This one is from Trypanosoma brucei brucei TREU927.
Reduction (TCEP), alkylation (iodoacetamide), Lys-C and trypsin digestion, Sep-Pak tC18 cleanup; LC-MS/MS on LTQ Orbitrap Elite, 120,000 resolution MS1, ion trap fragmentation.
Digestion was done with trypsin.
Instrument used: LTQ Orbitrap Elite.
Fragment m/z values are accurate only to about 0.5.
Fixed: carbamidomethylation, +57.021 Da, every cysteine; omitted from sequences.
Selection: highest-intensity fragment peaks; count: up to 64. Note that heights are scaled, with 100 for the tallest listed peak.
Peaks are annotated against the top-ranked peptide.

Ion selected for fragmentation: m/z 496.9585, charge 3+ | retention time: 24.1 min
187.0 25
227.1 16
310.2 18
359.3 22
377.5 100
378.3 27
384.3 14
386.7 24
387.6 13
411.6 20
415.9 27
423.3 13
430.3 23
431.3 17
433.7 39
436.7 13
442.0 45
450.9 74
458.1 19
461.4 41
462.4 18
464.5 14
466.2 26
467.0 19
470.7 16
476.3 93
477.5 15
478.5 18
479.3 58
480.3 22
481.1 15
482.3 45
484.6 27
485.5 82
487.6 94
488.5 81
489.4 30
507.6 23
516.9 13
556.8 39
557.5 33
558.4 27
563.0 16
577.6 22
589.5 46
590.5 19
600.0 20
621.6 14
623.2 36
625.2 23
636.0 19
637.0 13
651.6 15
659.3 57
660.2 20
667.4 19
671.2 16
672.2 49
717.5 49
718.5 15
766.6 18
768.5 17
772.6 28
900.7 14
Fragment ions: y3 377.5 | y4 476.3 | y5 589.5 | y6 717.5 | y7²⁺ 415.9 | b8 772.6 | b9 900.7 | b9²⁺ 450.9 | b11²⁺ 556.8 | b13²⁺ 672.2 | b4-H2O 384.3 | b9-H2O²⁺ 442.0 | y3-H2O or y6²⁺ 359.3 | b12²⁺ or y12-H2O²⁺ 621.6 | y3 iso1 378.3 | y4 iso1 477.5 | y5 iso1 590.5 | y6 iso1 718.5
Potential peptides:
1. KTATGVTLQLVETK (prob. 0.99)
Modifications: none | Chemical formula: C65H117N17O22 | Calculated mass: 1487.8559 Da | Precursor error: -1.5 ppm | Bond coverage: 6 of 13 | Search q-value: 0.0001 | Protein match: RESC1/2 CYTH-like domain-containing protein (28H13.250, Q586X1) | Species: Trypanosoma brucei